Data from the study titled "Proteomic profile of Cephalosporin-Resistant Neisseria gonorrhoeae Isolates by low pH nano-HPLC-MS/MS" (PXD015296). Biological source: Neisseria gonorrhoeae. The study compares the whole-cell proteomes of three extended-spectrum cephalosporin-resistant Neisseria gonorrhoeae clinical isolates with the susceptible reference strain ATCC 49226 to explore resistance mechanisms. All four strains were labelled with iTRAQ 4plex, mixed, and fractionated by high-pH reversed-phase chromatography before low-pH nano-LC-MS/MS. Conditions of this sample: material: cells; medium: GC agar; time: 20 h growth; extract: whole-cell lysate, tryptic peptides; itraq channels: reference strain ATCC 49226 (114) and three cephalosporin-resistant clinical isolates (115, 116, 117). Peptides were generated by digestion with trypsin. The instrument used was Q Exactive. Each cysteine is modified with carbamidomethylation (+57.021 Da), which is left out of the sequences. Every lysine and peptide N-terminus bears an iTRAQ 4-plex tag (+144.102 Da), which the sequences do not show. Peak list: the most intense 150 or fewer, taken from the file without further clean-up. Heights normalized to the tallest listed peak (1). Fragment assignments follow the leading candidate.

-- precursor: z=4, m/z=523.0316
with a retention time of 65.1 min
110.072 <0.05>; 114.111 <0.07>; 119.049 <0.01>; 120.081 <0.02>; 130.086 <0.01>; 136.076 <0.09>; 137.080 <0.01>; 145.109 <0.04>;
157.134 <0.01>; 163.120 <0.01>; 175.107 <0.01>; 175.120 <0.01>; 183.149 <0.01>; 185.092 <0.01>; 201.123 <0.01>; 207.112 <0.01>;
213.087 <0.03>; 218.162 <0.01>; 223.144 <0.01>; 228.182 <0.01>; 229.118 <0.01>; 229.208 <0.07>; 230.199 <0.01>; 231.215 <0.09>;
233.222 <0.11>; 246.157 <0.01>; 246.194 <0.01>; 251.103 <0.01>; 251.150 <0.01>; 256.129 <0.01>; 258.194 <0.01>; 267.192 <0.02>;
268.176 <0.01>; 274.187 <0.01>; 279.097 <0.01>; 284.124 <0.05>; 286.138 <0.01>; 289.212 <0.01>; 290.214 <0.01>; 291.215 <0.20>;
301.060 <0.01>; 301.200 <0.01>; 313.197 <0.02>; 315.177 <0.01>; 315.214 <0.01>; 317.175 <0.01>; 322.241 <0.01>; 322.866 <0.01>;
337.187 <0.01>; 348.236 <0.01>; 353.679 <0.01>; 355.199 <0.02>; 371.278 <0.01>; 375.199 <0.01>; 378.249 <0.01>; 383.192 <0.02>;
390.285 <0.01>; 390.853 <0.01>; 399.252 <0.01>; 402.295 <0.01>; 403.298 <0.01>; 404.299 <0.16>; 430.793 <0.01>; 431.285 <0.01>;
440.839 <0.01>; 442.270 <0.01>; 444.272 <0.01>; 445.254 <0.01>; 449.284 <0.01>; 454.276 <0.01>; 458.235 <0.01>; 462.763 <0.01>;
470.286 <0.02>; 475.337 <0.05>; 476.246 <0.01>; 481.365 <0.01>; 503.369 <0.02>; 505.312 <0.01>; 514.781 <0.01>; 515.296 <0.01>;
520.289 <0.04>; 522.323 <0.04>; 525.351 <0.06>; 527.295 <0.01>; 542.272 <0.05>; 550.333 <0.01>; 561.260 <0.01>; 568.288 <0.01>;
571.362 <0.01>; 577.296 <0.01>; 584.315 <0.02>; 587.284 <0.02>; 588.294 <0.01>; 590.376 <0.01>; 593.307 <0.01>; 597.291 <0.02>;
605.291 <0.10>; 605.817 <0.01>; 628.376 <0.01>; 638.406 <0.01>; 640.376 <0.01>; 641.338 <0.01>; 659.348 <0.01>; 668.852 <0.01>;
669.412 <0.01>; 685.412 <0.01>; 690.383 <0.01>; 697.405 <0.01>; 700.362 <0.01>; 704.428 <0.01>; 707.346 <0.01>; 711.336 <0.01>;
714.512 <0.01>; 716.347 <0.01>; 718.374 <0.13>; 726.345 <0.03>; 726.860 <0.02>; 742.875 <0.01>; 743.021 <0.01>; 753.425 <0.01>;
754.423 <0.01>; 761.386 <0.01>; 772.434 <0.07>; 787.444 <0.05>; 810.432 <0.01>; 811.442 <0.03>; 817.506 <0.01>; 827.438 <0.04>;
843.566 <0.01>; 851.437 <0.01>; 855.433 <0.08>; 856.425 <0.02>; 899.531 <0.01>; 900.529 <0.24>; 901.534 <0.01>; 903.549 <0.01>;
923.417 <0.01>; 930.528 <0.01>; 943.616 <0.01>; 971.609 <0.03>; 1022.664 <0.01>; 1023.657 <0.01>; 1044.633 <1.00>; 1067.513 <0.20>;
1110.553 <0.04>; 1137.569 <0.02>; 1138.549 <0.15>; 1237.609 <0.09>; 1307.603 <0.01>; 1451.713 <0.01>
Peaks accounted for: 291.215 = y1 | 404.299 = y2 | 475.337 = y3 | 753.425 = y5 | 246.157 = b1 | 375.199 = b2 | 476.246 = b3 | 605.291 = b4 | 718.374 = b5 | 855.433 = b6 | 1067.513 = b8 | 1138.549 = b9 | 1237.609 = b10 | 668.852 = b11^2 | 1451.713 = b12 | 274.187 = y1-NH3 | 458.235 = b3-H2O | 587.284 = b4-H2O | 700.362 = b5-H2O | 218.162 = a1 | 577.296 = a4 | 690.383 = a5 | 827.438 = a6 | 1110.553 = a9 | 284.124 = int(PDA) | 286.138 = int(DAV) | 383.192 = int(PDAV) | 597.291 = int(PDAVVD) | 110.072 = immonium H | 136.076 = immonium Y | 145.109 = cleaved tag | 114.111 = reporter | 137.080 = immonium Y isotope | 754.423 = y5 isotope
Best match: TETELHPDAVVDYALK
Certainty: 99%
Other candidates: none found
Modified residues: only the fixed ones
Formula: C88[13C]6H149N21[15N]2O30
Calculated mass: 2088.0983 Da
Precursor mass error: -0.5 ppm
Source protein: 6-phosphogluconolactonase (pgl, A0A1D3F2S1)
Residues: 107-122
Protein's organism: Neisseria gonorrhoeae
Observed mass: 2088.097 Da
Order taken from the database: P7-D8